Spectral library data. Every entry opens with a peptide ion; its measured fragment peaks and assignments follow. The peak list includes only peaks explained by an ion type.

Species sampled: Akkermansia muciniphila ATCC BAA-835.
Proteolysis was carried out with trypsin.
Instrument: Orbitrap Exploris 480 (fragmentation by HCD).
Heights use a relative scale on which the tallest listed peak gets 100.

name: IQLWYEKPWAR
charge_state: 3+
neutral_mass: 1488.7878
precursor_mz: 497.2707
mass_to_charge: [136.076,159.092,175.119,214.155,224.139,225.123,240.134,242.150,246.156,258.146,265.118,265.149,272.174,293.111,300.170,322.155,329.195,350.150,355.233,393.718,428.228,432.235,463.233,475.248,479.194,512.261,529.287,559.775,568.287,624.829,657.383,679.854,680.347,688.858,768.416,769.402,786.425,949.489,1135.568]
rel_int: [14,24,10,17,6,15,9,49,3,3,4,7,30,5,27,14,7,6,6,3,7,6,4,35,5,4,100,11,55,44,45,18,51,13,3,3,56,80,24]
ann: ["imm. Y","imm. W","y(1)","a(2)","b(2)-H2O","b(2)-NH3","internal EK-H2O","b(2)","y(2)","internal EK","internal YE-CO","y(4)++","internal LW-CO","internal YE","internal LW","internal WY-CO","y(5)++","internal WY","b(3)","y(6)++","internal QLW","y(3)","internal LWY","y(7)++","internal WYE","y(4)-NH3","y(4)","y(8)-NH3++","y(8)++","y(9)++","y(5)","y(10)-H2O++","y(10)-NH3++","y(10)++","y(6)-H2O","y(6)-NH3","y(6)","y(7)","y(8)"]
P(correct): 99%